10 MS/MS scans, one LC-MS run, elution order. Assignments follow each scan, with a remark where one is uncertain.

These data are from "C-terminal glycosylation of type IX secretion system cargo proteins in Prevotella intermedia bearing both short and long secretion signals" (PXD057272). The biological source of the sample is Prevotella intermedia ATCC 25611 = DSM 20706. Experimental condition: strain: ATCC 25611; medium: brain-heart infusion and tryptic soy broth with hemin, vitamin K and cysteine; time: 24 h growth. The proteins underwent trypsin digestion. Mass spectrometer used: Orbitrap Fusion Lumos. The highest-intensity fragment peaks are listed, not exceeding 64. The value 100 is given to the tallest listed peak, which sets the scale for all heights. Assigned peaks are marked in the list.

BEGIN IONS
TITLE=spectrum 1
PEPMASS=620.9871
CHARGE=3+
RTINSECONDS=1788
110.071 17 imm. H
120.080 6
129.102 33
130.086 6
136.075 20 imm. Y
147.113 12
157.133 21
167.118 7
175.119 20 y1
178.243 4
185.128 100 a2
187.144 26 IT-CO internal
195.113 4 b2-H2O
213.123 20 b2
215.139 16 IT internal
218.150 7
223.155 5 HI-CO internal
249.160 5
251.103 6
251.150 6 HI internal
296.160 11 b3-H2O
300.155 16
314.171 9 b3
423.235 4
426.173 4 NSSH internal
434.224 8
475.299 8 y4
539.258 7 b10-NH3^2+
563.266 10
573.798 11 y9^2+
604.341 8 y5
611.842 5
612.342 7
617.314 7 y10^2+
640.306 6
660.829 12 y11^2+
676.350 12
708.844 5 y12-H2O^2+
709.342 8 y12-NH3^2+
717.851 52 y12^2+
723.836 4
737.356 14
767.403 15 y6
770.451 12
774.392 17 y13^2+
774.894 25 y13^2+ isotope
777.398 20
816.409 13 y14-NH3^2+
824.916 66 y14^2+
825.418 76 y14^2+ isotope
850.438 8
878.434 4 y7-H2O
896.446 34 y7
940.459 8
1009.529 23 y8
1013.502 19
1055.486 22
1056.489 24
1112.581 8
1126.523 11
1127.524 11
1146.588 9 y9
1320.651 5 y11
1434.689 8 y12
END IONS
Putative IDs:
1) (+42.01)-GITINSSHIEYETAKR (75%)
Observed mass: 1859.939 Da

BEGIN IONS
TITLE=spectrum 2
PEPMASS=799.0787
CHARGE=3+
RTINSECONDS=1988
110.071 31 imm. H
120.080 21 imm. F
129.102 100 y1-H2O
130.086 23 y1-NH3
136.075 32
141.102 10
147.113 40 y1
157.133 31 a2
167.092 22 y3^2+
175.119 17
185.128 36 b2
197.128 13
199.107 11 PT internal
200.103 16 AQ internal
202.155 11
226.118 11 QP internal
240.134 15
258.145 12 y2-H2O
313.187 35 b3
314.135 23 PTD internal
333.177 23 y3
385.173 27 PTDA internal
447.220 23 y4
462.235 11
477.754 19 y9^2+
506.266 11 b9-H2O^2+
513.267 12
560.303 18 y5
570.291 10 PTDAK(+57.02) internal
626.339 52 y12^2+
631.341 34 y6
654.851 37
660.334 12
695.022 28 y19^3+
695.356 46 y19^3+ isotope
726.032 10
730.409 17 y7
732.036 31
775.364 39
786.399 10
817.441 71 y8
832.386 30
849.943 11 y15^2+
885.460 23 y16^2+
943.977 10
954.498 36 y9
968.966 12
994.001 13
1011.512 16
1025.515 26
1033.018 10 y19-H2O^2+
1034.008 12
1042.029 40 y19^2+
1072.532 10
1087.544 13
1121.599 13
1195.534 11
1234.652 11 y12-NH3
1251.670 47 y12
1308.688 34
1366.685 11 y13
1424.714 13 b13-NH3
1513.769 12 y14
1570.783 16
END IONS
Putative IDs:
1) IAQPTDAK(+57.02)FDPSIHSVALNGEK (65%)
2) IAQPTDAKFDPSIH(+57.02)SVALNGEK (5%)
Localization is not certain.
Observed mass: 2394.214 Da

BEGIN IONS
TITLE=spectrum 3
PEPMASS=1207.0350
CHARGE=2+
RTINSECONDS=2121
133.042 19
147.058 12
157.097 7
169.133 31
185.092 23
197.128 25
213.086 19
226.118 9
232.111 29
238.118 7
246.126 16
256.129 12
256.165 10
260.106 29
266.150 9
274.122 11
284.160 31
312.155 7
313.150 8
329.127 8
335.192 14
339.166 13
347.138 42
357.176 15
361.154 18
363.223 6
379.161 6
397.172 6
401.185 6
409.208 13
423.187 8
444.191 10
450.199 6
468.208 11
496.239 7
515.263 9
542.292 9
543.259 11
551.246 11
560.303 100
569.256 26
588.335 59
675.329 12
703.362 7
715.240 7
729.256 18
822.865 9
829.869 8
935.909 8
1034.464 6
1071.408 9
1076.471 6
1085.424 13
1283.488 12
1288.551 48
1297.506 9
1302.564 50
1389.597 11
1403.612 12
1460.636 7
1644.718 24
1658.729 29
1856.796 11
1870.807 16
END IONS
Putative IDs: no reliable match
Observed mass: 2412.055 Da

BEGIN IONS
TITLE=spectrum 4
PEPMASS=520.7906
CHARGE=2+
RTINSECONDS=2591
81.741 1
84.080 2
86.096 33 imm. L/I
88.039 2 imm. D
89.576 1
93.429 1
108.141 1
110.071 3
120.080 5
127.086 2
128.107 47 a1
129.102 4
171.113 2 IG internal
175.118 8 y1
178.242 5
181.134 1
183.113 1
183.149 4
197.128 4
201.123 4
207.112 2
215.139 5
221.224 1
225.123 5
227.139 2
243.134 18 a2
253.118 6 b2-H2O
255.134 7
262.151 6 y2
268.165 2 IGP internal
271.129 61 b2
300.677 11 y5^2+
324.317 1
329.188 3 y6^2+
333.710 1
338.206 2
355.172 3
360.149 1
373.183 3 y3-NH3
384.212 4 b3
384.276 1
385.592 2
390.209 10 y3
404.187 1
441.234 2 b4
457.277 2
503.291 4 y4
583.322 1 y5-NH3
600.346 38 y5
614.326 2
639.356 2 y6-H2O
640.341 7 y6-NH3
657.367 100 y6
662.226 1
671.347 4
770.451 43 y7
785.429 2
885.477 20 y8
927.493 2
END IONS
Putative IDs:
1) (+42.01)-LDIGPIQSR (85%)
Chemical formula: C45H77N13O15
Cleavages seen: 8 of 8
Species: Prevotella intermedia
Observed mass: 1039.567 Da

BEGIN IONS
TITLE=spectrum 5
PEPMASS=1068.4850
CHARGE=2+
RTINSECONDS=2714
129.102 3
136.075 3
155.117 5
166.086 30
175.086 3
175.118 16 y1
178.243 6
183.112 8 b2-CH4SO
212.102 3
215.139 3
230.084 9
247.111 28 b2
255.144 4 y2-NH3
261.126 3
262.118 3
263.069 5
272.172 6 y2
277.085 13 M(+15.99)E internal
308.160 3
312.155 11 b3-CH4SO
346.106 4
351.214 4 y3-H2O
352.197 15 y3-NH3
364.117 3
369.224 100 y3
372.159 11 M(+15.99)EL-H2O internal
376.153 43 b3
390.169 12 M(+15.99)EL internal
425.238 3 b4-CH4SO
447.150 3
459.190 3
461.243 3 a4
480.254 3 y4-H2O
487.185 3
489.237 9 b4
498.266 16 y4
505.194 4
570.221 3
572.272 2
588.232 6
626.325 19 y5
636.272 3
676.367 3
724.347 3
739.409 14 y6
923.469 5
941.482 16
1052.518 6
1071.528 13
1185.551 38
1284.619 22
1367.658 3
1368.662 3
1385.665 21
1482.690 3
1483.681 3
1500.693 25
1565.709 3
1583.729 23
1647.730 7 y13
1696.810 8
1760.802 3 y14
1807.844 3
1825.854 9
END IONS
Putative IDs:
1) VM(+15.99)ELM(+31.99)DTVDEWIQEPPR (55%)
2) VM(+15.99)ELMDTVDEW(+31.99)IQEPPR (35%)
Localization is not certain.
Species: Prevotella intermedia
Observed mass: 2134.955 Da

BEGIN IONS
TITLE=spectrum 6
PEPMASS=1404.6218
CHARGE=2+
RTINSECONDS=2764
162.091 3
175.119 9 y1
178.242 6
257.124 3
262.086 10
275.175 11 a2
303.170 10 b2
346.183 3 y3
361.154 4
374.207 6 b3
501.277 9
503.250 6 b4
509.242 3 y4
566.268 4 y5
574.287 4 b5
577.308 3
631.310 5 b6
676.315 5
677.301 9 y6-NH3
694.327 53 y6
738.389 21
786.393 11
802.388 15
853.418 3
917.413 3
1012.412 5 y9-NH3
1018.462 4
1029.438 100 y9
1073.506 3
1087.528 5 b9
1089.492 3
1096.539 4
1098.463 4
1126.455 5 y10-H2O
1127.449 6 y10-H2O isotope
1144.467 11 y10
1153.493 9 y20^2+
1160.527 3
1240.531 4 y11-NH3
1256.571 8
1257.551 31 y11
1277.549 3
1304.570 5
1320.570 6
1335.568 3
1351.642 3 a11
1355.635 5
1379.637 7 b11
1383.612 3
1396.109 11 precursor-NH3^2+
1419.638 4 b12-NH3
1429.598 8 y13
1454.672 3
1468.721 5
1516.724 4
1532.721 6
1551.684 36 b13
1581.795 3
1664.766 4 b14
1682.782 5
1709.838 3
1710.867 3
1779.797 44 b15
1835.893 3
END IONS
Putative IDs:
1) (+26.02)-IYAEAGWNRYEGDLDGYDQGYGNR (85%)
Cleavages seen: 15 of 23
Observed mass: 2807.229 Da

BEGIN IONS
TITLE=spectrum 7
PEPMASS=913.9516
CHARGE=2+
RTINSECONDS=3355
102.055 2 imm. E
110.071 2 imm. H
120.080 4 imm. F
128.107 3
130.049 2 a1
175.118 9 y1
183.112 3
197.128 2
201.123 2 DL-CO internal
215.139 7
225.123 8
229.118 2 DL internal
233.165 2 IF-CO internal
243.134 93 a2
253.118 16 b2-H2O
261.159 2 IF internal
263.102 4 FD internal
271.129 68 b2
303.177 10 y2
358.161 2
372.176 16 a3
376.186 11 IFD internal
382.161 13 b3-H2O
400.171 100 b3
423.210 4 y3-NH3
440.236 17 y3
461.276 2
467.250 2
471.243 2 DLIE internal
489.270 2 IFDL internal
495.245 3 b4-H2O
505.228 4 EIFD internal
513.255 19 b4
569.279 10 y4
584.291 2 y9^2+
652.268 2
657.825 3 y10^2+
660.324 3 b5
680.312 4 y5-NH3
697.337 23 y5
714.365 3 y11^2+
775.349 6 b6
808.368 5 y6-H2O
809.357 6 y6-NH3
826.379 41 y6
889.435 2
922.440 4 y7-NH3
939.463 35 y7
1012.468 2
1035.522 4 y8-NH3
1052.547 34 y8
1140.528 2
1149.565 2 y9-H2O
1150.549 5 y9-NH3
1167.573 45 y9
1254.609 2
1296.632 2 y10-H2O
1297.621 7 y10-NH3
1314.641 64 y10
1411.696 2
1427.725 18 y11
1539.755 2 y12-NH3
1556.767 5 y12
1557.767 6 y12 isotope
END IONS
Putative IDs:
1) (+42.01)-DLEIFDLIEQEHQR (75%)
Observed mass: 1825.889 Da

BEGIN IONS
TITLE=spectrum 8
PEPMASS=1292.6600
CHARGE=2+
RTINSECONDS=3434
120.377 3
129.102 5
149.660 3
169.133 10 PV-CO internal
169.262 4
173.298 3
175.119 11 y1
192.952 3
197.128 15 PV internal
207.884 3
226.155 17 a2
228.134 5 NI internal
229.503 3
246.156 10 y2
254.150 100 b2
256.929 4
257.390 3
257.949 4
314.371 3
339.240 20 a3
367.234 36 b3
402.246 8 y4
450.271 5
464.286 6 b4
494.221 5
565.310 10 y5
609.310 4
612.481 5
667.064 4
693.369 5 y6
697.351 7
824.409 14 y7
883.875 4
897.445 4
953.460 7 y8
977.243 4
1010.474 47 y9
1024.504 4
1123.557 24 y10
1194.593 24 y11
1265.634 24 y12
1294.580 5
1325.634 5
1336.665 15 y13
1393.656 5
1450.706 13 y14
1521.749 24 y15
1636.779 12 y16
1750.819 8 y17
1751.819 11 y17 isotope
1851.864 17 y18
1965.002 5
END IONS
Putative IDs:
1) (+26.02)-LNIPVGLTNDANAAAIGEMQYGVAR (85%)
Cleavages seen: 20 of 24
Species: Prevotella intermedia
Observed mass: 2583.305 Da

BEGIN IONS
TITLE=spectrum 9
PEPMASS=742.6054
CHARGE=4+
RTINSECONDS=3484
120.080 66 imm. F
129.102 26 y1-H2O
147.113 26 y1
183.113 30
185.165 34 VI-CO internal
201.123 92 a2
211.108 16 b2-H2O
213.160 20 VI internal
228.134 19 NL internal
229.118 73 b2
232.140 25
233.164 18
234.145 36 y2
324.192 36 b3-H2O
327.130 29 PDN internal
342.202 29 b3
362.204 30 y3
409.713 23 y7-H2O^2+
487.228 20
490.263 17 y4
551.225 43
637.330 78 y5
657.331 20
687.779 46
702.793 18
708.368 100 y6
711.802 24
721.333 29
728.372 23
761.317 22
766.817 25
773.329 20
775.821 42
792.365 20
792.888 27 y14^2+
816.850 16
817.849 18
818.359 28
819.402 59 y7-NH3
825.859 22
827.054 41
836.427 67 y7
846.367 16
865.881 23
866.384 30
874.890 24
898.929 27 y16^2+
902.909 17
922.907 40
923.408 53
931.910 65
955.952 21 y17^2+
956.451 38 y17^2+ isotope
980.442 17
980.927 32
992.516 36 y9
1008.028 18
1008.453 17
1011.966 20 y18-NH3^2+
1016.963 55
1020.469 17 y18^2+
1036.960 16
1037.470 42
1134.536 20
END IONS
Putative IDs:
1) EVIFPDNLENPDEVVNIGVQAFQQSK with a calcium ion in place of two protons (+37.947 Da) (unlocalised) (90%)
Species: Prevotella intermedia
Observed mass: 2966.392 Da

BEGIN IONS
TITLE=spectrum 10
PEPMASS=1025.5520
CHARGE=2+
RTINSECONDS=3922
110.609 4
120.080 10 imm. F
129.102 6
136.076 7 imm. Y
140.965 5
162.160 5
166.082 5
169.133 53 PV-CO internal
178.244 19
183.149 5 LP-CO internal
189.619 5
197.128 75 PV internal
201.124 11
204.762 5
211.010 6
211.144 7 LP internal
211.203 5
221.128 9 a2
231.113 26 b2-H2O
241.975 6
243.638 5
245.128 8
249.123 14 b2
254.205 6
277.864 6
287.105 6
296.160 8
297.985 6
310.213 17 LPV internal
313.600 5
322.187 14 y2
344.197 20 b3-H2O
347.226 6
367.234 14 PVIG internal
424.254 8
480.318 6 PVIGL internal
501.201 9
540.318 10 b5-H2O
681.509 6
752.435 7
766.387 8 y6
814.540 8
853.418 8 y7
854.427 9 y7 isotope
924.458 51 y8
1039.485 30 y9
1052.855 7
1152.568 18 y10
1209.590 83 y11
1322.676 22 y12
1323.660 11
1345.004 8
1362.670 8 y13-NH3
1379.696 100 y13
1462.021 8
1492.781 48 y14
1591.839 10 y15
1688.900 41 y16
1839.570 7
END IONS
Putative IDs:
1) FTLPVIGLGIDASALYD(-18.01)FR (80%)
Observed mass: 2049.089 Da